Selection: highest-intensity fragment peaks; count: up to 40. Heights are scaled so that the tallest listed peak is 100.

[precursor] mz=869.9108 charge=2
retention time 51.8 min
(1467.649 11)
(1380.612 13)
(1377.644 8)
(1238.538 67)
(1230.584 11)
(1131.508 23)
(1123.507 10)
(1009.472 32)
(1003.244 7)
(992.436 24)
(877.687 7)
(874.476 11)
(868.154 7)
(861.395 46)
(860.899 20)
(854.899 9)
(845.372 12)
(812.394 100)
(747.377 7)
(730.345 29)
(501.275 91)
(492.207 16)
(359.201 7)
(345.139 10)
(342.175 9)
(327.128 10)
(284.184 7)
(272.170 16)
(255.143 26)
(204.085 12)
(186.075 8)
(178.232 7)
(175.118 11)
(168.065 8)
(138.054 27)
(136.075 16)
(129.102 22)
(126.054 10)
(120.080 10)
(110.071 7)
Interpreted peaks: 120.080 = imm F, 175.118 = y1, 255.143 = y2-NH3, 272.170 = y2, 327.128 = b3-H2O, 342.175 = y3-NH3, 345.139 = b3, 359.201 = y3, 492.207 = b4, 501.275 = y5, 730.345 = y7, 747.377 = b6, 812.394 = y14++, 845.372 = y8, 860.899 = precursor-H2O++, 861.395 = precursor-NH3++, 992.436 = y9, 1009.472 = b8, 1123.507 = b9, 1131.508 = y10-NH3, 1230.584 = y11-NH3, 1238.538 = b10, 1377.644 = y12-NH3, 1380.612 = b12, 1467.649 = b13
Likeliest peptide: DTQFVRFDNDAASPR
Conf.: 0.99
Modified residues: none
Formula: C74H111N23O26
Error: -0.0 ppm
Intensity explained: 79%
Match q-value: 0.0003
Residues whose order the peaks leave open: T2-Q3, V5-R6

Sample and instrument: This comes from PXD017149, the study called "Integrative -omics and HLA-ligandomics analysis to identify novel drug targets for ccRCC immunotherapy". The sample originates from Homo sapiens. Recorded for this sample: material: tumor tissue; clinical group: clear cell renal cell carcinoma; extract: HLA class II peptides (Tü39 and L243 immunoprecipitation). The peptides were analyzed without enzymatic digestion. The instrument was LTQ Orbitrap, and the fragmentation method was HCD.